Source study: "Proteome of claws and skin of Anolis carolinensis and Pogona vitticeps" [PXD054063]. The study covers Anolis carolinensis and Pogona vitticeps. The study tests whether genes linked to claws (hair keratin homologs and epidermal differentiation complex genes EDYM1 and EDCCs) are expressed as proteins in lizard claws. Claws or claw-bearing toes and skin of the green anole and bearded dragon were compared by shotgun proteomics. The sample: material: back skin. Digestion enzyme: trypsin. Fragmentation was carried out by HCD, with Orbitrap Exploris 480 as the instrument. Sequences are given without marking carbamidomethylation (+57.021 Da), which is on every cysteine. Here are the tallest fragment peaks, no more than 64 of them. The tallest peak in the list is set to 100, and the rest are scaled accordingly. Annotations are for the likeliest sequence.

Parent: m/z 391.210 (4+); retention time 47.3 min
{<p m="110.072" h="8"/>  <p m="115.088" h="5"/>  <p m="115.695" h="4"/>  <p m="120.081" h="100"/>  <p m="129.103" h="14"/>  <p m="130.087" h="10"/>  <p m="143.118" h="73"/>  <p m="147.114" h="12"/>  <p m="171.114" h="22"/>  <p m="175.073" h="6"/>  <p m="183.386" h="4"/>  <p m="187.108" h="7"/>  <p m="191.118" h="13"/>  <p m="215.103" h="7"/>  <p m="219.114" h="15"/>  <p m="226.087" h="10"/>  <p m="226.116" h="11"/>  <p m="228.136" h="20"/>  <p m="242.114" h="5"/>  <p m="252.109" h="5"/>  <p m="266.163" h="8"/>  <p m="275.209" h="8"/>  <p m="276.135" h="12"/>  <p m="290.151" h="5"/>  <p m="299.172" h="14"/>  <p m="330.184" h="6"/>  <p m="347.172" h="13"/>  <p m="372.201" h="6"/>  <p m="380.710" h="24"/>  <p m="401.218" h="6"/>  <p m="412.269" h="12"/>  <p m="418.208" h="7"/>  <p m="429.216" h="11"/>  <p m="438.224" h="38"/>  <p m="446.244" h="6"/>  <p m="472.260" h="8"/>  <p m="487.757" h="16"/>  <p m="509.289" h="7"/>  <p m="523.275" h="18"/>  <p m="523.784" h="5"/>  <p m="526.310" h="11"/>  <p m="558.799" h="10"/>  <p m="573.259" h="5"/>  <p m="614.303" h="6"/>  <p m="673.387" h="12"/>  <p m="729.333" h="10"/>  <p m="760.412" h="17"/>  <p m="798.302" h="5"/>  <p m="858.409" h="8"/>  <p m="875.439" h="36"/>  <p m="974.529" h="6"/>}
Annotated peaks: y1 at 147.114 | y2 at 275.209 | y3 at 412.269 | y4 at 526.310 | y5 at 673.387 | y6 at 760.412 | y6 2+ at 380.710 | y7 at 875.439 | y7 2+ at 438.224 | y8 2+ at 487.757 | y9 2+ at 523.275 | y10 2+ at 558.799 | b2 at 171.114 | b3 at 228.136 | b4 at 299.172 | b5 at 446.244 | y1-H2O at 129.103 | y1-NH3 at 130.087 | y4-NH3 at 509.289 | y6-NH3 2+ at 372.201 | y7-NH3 at 858.409 | y7-H2O 2+ at 429.216 | a2 at 143.118 | int. VD-CO at 187.108 | int. AF-CO at 191.118 | int. VD at 215.103 | int. AF at 219.114 | int. NH at 252.109 | int. HK at 266.163 | int. GAF at 276.135 | int. AFA at 290.151 | int. GAFA at 347.172 | imm. H at 110.072 | imm. F at 120.081
Peptide candidates:
* AVGAFAAVDSFNHKK - 0.99
Modified residues: none
Bonds covered: 13 of 14
Protein: Parvalbumin (PVALB, A0A6J0T480)
Residues: 15-29
Organism: Pogona vitticeps
Observed mass: 1560.811 Da
Residues the ladder does not order: A1-V2